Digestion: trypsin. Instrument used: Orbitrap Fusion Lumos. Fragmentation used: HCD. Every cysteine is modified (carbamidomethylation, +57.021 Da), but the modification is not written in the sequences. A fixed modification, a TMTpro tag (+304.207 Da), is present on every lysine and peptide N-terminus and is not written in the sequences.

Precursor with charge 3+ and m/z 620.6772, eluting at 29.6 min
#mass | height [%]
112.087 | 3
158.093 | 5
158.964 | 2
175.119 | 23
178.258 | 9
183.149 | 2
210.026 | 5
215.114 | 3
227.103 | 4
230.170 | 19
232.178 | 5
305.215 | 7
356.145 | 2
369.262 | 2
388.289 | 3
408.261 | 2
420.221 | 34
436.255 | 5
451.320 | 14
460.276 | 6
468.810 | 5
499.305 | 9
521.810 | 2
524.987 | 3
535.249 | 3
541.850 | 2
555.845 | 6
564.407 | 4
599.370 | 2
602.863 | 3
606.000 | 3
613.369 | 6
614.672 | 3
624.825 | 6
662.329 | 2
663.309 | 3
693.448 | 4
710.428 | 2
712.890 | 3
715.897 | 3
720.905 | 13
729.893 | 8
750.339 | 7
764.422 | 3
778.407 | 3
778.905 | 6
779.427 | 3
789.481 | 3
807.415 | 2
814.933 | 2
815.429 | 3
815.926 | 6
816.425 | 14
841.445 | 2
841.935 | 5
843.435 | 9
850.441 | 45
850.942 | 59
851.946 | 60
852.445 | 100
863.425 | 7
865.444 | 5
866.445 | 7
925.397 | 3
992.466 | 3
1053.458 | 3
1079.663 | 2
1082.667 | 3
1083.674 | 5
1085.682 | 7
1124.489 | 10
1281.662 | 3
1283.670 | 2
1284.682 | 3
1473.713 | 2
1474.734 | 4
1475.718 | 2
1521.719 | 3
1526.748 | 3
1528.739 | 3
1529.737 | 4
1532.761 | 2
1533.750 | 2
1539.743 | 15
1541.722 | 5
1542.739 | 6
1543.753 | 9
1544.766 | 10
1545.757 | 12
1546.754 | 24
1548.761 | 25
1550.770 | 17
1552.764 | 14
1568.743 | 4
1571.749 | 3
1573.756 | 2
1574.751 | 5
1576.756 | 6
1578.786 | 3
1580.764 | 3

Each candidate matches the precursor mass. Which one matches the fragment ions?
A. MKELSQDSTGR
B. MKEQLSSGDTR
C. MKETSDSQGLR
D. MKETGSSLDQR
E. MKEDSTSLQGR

Chosen: A (MKELSQDSTGR).

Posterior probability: 0.99
Assignments: y1 (175.12) | y4 (420.22) | y5 (535.25) | y6 (663.31) | y7 (750.34) | y8 (863.43) | y9 (992.47) | y10^2+ (712.89) | b1 (436.26) | b3^2+ (499.31) | b4^2+ (555.85) | b7^2+ (720.91) | b8^2+ (764.42) | y1-NH3 (158.09) | y2-NH3 (215.11) | a1 (408.26) | precursor-H2O^3+ (614.67) | R-NH3 immonium (112.09) | intact tag (305.22)